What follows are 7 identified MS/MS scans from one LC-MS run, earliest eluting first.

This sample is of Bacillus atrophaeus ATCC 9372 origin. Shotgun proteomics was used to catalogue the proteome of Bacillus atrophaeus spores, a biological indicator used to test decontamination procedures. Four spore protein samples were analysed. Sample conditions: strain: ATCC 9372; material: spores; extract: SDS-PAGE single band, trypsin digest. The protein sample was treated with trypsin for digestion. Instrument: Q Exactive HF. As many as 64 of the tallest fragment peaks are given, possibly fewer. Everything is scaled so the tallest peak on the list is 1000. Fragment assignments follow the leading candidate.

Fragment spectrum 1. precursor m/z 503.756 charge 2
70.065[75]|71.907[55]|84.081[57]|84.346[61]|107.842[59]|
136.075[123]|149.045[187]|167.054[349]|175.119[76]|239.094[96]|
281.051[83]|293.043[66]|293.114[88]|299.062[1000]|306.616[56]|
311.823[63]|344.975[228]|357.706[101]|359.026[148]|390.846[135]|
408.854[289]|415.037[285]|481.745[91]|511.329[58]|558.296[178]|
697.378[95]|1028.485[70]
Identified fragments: {"y1": 175.119, "y5": 558.296, "y6^2": 357.706, "b2": 293.114, "y6-17": 697.378, "imm. P": 70.065, "imm. Y": 136.075}
Ranking: {"YERPQTGR": 0.90}
Theoretical neutral mass: 1005.4992 Da
Intensity explained: 18%
Bond coverage: 3 of 7
Observed mass: 1005.497 Da

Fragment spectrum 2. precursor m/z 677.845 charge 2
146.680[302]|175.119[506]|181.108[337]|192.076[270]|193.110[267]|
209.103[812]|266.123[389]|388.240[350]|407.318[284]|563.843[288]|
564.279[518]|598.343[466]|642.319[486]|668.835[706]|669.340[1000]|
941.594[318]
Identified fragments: {"y1": 175.119, "y3": 388.240, "y12^2": 642.319, "b2": 209.103, "b3": 266.123, "y5-18": 598.343, "a2": 181.108, "prec-18^2": 668.835, "prec-17^2": 669.340}
Ranking: {"AHGASVTDIDGRR": 0.90}
Theoretical neutral mass: 1353.6749 Da
Intensity explained: 69%
Bond coverage: 5 of 12
Observed mass: 1353.675 Da

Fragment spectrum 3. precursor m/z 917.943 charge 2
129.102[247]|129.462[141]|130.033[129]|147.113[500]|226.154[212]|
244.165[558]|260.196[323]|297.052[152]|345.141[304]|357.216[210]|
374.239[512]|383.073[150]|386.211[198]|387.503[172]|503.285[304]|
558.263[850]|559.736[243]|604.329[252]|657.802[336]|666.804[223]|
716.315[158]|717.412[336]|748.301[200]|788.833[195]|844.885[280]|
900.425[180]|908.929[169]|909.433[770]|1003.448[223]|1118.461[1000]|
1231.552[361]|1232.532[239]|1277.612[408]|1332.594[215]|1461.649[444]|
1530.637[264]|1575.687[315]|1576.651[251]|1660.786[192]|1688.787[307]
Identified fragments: {"y1": 147.113, "y2": 260.196, "y3": 374.239, "y4": 503.285, "y5": 604.329, "y6": 717.412, "y12": 1277.612, "b4": 386.211, "b6": 558.263, "b11": 1003.448, "b12": 1118.461, "b12^2": 559.736, "b13": 1231.552, "b14": 1332.594, "b14^2": 666.804, "b15": 1461.649, "b16": 1575.687, "b17": 1688.787, "b17^2": 844.885, "y1-18": 129.102, "y3-17": 357.216, "b14-18^2": 657.802, "prec-18^2": 908.929, "prec-17^2": 909.433, "int(TEN)": 345.141}
Ranking: {"GATRGDGTTGEDITENLK": 0.99}
Theoretical neutral mass: 1833.8704 Da
Intensity explained: 75%
Bond coverage: 9 of 17
Observed mass: 1833.871 Da

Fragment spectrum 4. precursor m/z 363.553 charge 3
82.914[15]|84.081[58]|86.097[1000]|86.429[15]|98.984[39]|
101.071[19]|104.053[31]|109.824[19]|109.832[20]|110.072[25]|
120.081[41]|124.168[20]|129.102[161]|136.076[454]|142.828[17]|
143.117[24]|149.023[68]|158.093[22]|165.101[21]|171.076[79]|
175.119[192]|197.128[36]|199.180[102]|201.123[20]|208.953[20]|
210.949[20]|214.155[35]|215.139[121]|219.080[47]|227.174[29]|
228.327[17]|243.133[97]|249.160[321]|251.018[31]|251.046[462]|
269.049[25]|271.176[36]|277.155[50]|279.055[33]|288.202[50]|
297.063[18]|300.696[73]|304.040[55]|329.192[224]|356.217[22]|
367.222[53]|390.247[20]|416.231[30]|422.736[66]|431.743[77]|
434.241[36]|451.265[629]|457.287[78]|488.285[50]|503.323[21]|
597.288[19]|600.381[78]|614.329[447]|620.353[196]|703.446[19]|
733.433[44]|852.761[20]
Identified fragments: {"y1": 175.119, "y3": 329.192, "y3^2": 165.101, "y4": 457.287, "y5": 620.353, "y6": 733.433, "y6^2": 367.222, "y7^2": 431.743, "y8^2": 488.285, "b2": 227.174, "b3": 356.217, "y1-17": 158.093, "y7-18^2": 422.736, "a2": 199.180, "int(LE-28)": 215.139, "int(LE)": 243.133, "int(IY-28)": 249.160, "int(IY)": 277.155, "imm. K-17": 84.081, "imm. L/I": 86.097, "imm. Y": 136.076}
Ranking: {"LLEIYKPGR": 0.99}
Theoretical neutral mass: 1087.6390 Da
Intensity explained: 53%
Bond coverage: 7 of 8
Observed mass: 1087.637 Da

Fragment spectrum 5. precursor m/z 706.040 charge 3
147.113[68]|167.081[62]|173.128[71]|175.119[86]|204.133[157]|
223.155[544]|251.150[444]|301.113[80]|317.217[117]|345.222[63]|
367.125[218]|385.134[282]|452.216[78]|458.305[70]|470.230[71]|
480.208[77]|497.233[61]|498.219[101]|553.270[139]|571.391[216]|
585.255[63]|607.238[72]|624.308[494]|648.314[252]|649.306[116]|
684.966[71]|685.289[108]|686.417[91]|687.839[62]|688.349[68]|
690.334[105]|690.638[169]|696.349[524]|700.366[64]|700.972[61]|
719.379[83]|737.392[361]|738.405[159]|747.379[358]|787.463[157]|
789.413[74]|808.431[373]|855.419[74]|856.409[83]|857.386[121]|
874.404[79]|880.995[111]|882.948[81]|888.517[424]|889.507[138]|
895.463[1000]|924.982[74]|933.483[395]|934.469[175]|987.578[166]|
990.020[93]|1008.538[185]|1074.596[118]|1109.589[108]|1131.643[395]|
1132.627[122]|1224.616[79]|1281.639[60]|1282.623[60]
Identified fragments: {"y1": 175.119, "y3": 345.222, "y4": 458.305, "y5": 571.391, "y6": 686.417, "y7": 787.463, "y8": 888.517, "y9": 987.578, "y10": 1074.596, "y11": 1131.643, "y16^2": 882.948, "y17^2": 933.483, "y18^2": 990.020, "b2": 251.150, "b7": 857.386, "y17-17^2": 924.982, "b17-17^2": 934.469, "a2": 223.155, "prec-17^3": 700.366}
Ranking: {"HITFENDKGSVTTDLLIGR": 0.99}
Theoretical neutral mass: 2115.0960 Da
Intensity explained: 34%
Bond coverage: 14 of 18
Observed mass: 2115.098 Da
Further peaks fit a co-eluting peptide: QGDTLSAIASQYR/2 at m/z 705.35, with b3 301.113, y4 553.270, y5 624.308, y6 737.392, y7 808.431, y8 895.463, y9 1008.538, y10 1109.589, y11 1224.616, y12 1281.639

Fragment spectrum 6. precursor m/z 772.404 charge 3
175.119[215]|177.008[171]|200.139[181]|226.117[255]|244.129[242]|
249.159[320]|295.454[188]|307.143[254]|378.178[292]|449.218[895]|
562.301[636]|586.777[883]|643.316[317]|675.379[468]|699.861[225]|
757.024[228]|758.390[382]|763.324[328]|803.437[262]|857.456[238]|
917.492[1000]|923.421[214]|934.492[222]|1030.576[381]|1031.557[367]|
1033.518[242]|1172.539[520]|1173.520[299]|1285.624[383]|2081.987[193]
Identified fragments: {"y2": 307.143, "y3": 378.178, "y4": 449.218, "y5": 562.301, "y6": 675.379, "y7": 803.437, "y8": 917.492, "y9": 1030.576, "y14^2": 758.390, "b2": 244.129, "b11": 1172.539, "b11^2": 586.777, "b12": 1285.624, "b12^2": 643.316, "b13^2": 699.861, "b2-18": 226.117}
Ranking: {"DKTTKEPADADIINQIIAAC[+57.0215]K": 0.99}
Theoretical neutral mass: 2314.1839 Da
Intensity explained: 68%
Bond coverage: 11 of 20
Observed mass: 2314.190 Da

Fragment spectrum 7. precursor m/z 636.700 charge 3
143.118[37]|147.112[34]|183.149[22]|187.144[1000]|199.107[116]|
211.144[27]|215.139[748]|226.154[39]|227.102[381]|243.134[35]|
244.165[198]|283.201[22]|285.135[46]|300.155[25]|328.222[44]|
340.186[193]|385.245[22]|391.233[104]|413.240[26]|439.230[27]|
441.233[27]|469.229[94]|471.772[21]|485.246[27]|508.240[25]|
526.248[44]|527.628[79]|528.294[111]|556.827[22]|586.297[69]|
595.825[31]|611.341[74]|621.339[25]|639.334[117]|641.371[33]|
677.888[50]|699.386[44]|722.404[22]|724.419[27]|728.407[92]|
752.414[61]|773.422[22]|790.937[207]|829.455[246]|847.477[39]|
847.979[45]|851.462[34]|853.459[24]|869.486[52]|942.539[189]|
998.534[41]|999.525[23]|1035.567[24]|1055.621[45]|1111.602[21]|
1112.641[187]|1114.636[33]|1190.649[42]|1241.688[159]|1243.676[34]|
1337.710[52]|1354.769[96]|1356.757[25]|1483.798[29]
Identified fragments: {"y1": 147.112, "y2": 244.165, "y3": 391.233, "y4": 528.294, "y5": 641.371, "y6": 728.407, "y7": 829.455, "y8": 942.539, "y8^2": 471.772, "y9": 1055.621, "y10": 1112.641, "y10^2": 556.827, "y11": 1241.688, "y12": 1354.769, "y12^2": 677.888, "y14^2": 790.937, "y14^3": 527.628, "y15^2": 847.477, "b2": 215.139, "b3": 328.222, "b8": 853.459, "y2-18": 226.154, "a2": 187.144, "int(LP-28)": 183.149, "int(PE-28)": 199.107, "int(LP)": 211.144, "int(PE)": 227.102, "int(EI)": 243.134, "int(HF)": 285.135, "int(IEG)": 300.155, "int(LPE)": 340.186, "int(GLIT)": 385.245, "int(IEGL)": 413.240, "int(TSLH)": 439.230, "int(PEIE)": 469.229, "int(SLHF)": 485.246, "int(PEIEG)": 526.248, "int(PEIEGL)": 639.334, "y15^2 M+1": 847.979}
Ranking: {"TLLPEIEGLITSLHFPK": 0.99}
Theoretical neutral mass: 1907.0768 Da
Intensity explained: 85%
Bond coverage: 14 of 16
Observed mass: 1907.078 Da